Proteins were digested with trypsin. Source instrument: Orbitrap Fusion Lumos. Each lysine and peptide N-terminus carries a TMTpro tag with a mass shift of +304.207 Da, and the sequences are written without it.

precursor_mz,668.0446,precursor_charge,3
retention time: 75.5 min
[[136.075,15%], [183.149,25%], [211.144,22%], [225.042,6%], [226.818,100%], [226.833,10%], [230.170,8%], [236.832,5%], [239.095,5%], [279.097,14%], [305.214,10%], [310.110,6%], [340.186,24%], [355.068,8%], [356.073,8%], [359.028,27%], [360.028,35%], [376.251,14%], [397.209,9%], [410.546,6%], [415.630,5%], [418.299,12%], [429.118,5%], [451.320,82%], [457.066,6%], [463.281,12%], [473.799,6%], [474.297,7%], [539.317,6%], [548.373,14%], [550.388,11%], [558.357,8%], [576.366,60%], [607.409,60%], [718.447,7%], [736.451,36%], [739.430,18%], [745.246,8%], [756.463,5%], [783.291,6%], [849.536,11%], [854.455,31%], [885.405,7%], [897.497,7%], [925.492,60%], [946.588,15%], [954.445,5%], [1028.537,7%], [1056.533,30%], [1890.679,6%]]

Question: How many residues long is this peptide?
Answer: It contains 13 residues.

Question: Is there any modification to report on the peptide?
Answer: Yes, the peptide bears deamidation on N5.

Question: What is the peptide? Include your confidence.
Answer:
1) ASIYN[Deamidated]AMPLEGVK [confident, 99%]

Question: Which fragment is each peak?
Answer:
immonium Y: 136.075
int. PL-CO: 183.149
int. PL: 211.144
int. YN[Deamidated]: 279.097
cleaved tag: 305.214
int. PLE: 340.186
b1: 376.251
int. PLEG: 397.209
y1: 451.320
b2: 463.281
y6²⁺: 473.799
y7²⁺: 539.317
a3: 548.373
y2: 550.388
b3-H2O: 558.357
b3: 576.366
y3: 607.409
y4-H2O: 718.447
y4: 736.451
b4: 739.430
y5: 849.536
b5: 854.455
a6: 897.497
b6: 925.492
y6: 946.588
a7: 1028.537
b7: 1056.533